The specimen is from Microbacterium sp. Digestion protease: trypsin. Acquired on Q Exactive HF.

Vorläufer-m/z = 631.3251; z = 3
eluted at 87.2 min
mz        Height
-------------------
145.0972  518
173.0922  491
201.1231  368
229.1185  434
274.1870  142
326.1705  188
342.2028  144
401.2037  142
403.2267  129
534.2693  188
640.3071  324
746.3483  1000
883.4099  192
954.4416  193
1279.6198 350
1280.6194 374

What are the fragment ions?
y2 +VR (274.1870), y3 +E (403.2267), y6 +PMD (746.3483), y7 +H (883.4099), y8 +A (954.4416), y11 +PLD (1279.6198), y11(2+) (640.3071), b2 +TA (173.0922), b4 +ID (401.2037), a2 (145.0972), int. ID-CO (201.1231), int. ID (229.1185), int. PLD (326.1705), int. IDL (342.2028), int. PLDAH (534.2693), y11 13C (1280.6194)

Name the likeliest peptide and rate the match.
TAIDLVPLDAHPMDEVR
Confidence: 98%